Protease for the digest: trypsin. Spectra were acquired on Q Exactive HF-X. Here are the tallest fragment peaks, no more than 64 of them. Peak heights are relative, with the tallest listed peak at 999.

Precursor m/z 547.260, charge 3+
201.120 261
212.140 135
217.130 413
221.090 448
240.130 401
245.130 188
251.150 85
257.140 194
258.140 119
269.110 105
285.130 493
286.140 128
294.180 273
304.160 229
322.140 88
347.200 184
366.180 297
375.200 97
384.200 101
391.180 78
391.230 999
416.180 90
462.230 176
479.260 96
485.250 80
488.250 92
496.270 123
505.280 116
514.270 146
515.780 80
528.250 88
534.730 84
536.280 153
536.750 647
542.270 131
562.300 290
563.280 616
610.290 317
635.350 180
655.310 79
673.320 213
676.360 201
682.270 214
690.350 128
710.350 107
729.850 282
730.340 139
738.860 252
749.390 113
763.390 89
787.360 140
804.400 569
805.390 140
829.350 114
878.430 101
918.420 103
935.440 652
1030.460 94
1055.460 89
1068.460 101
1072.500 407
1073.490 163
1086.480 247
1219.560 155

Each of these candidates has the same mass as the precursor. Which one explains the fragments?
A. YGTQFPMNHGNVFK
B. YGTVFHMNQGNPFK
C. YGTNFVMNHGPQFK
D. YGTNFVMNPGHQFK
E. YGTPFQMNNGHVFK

Answer: B
The number of matched b and y ions is 5 for A, 15 for B, 5 for C, 5 for D and 5 for E.

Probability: 0.99
What each peak is: 221.090 b2, 245.130 PF internal, 294.180 y2, 322.140 b3, 384.200 VFH internal, 391.230 y3, 485.250 TVFH internal, 488.250 y4-17, 505.280 y4, 528.250 y9-17^2+, 536.750 y9^2+, 562.300 y5, 610.290 y10^2+, 673.320 y6-17, 690.350 y6, 710.350 y12^2+, 729.850 y13-18^2+, 730.340 y13-17^2+, 738.860 y13^2+, 787.360 y7-17, 804.400 y7, 918.420 y8-17, 935.440 y8, 1055.460 y9-17, 1072.500 y9, 1219.560 y10